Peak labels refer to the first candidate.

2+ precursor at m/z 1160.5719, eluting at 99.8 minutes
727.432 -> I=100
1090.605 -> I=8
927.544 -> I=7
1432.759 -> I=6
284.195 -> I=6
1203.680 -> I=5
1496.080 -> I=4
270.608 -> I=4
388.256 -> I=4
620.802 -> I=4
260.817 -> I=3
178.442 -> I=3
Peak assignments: 284.195 is b3; 388.256 is y3; 727.432 is y6; 927.544 is y8; 1090.605 is y9; 1203.680 is y10; 1432.759 is y12
Interpretation: AVIEC(+57.02)EDADNLYSIPLELQK
P(correct): 90%
Formula: C101H162N24O36S
Calculated monoisotopic mass: 2319.1304 Da
Error: -0.5 ppm
Explained intensity: 88%
Cleavages seen: 7 of 19
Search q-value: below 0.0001

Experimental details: Species listed for the study: Escherichia coli and Bacillus subtilis subsp. subtilis 6051-HGW. Recorded for this sample: strain: ATCC 6051; material: cells; medium: Bacillus minimal medium with glucose; treatment: glucose-2-13C labeling; dose: 0% 13C2 glucose (natural abundance). Proteins were cut into peptides with trypsin. Fragmentation by HCD; spectra measured on Q Exactive Plus.